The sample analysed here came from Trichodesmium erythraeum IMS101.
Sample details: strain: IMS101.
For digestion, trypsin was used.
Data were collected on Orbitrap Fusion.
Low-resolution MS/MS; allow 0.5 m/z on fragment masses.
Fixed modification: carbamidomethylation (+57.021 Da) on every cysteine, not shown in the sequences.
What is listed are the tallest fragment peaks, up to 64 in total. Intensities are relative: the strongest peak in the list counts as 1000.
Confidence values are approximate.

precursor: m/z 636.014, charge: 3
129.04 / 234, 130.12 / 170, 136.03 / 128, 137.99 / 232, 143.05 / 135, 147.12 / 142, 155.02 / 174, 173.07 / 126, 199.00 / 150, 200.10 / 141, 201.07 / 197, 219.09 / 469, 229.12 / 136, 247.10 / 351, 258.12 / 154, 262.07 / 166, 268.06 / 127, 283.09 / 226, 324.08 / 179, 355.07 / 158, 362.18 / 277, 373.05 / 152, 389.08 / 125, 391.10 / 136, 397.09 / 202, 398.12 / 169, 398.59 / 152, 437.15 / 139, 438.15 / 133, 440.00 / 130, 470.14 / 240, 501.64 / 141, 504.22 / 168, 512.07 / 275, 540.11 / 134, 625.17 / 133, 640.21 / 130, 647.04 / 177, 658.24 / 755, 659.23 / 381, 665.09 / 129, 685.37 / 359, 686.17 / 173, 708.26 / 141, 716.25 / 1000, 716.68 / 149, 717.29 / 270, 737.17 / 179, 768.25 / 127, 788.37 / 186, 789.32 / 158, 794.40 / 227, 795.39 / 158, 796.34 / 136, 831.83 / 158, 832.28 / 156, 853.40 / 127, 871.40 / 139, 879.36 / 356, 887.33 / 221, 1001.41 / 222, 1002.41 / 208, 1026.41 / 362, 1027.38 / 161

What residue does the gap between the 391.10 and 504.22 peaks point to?
Measured gap 113.12 versus residue mass 113.08: a match to leucine or isoleucine (L/I).

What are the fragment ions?
147.12	y1 +K
262.07	y2 +D
391.10	y3 +E
504.22	y4 +L
658.24	y6 +PG
199.00	b2 +TP
794.40	b8
625.17	b12^2
659.23	y6 isotope

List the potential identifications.
TPAKPVAEINNLPGLEDK (confidence 99%)

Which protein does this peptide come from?
Methyltransferase type 11 (Tery_1479, Q115Q6), residues 1460 to 1477.

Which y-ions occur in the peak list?
y1, y2, y3, y4 and y6.